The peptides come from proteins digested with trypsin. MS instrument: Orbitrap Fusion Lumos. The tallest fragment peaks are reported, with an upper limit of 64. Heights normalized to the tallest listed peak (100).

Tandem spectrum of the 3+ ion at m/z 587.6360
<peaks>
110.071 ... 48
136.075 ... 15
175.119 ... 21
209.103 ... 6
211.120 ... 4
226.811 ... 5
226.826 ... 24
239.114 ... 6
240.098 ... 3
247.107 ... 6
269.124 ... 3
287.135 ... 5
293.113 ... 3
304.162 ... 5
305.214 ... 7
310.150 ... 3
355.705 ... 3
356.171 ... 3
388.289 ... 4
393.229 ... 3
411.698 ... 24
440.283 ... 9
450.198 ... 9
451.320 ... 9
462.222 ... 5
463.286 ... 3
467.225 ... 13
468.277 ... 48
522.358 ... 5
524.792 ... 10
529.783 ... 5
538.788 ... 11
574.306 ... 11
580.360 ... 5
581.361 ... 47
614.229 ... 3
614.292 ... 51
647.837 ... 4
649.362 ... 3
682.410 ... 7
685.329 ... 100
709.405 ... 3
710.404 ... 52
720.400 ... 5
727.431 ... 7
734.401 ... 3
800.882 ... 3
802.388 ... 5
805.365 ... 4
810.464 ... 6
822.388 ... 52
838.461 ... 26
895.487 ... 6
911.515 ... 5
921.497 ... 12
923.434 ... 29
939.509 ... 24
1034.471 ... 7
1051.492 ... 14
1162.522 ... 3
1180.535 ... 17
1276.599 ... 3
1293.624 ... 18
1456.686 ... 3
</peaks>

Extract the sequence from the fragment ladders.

The precursor m/z of 587.6360 at charge 3+ translates to a neutral mass of 1759.886 Da.

We read the y series from the C-terminus, starting from water plus a proton (19.018):
y1 175.119: +156.101 = R
y2 304.162: +129.043 = E
y3 467.225: +163.063 = Y
y4 614.292: +147.067 = F
y5 685.329: +71.037 = A
y6 822.388: +137.059 = H
y7 923.434: +101.046 = T
y8 1051.492: +128.058 = Q
y9 1180.535: +129.043 = E
y10 1293.624: +113.089 = L/I
Last y ion to MH+: 467.27 = Y with the terminal +304.21

b-ion series, N-terminus onward, starting at 1.007 (a proton):
b1 468.277: +467.270 = Y with the terminal +304.21
b2 581.361: +113.084 = L/I
b3 710.404: +129.043 = E
b4 838.461: +128.057 = Q
b5 939.509: +101.048 = T

Assigned peptide (+304.21)-YLEQTHAFYER, theoretical mass 1759.885 Da. The steps do not tell L from I, so the letters chosen there are not shown by the ladders.

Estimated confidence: almost certain
Fragment ions:
mz,ion
110.071,imm. H
136.075,imm. Y
175.119,y1
209.103,int HA
211.120,int TH-CO
239.114,int TH
287.135,y2-NH3
293.113,int YE
304.162,y2
305.214,whole tag
310.150,int THA
356.171,int HAF
411.698,y6 2+
440.283,a1
450.198,y3-NH3
462.222,y7 2+
467.225,y3
468.277,b1
529.783,b6-H2O 2+
538.788,b6 2+
574.306,b7 2+
581.361,b2
614.292,y4
647.837,b8 2+
682.410,a3
685.329,y5
710.404,b3
805.365,y6-NH3
810.464,a4
822.388,y6
838.461,b4
911.515,a5
921.497,b5-H2O
923.434,y7
939.509,b5
1034.471,y8-NH3
1051.492,y8
1162.522,y9-H2O
1180.535,y9
1276.599,y10-NH3
1293.624,y10